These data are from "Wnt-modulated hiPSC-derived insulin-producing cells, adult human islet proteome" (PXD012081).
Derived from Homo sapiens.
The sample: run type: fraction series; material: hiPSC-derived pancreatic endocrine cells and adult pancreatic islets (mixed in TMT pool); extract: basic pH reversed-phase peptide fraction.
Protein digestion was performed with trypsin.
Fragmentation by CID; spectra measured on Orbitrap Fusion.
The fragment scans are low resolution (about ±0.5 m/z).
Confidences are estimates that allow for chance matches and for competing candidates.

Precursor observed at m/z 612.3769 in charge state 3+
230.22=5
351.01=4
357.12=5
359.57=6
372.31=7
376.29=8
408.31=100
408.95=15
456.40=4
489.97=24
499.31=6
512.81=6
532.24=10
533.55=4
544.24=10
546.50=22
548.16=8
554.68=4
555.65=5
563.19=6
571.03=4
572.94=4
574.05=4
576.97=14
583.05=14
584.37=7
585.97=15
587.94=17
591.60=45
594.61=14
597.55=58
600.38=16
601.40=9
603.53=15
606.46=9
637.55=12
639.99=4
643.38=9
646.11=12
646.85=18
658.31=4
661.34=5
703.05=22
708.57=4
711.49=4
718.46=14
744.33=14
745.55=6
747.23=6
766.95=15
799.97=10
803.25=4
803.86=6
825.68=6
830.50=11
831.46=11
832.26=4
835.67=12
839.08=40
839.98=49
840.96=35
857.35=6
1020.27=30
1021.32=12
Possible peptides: {"(+229.16)-LK(+229.16)DYLTVLQQR": 0.99}
Modified residues: a TMT 6/10/11-plex tag on the N-terminus and a TMT 6/10/11-plex tag on K2; Elemental formula: C78[13C]8H145N19[15N]2O22; Monoisotopic mass: 1834.1082 Da; Precursor error: +0.4 ppm; Explained intensity: 31%; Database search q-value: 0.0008; From protein: Ubiquitin carboxyl-terminal hydrolase 25 (USP25, Q9UHP3); Taxon: Homo sapiens
Fragment matches: 544.24 -> y4 | 643.38 -> y5 | 744.33 -> y6 | 747.23 -> y10 2+ | 408.31 -> b3 2+ | 489.97 -> b4 2+ | 546.50 -> b5 2+ | 646.85 -> b7 2+ | 703.05 -> b8 2+ | 766.95 -> b9 2+ | 587.94 -> b6-H2O 2+ | 637.55 -> b7-H2O 2+ | 606.46 -> precursor-H2O 3+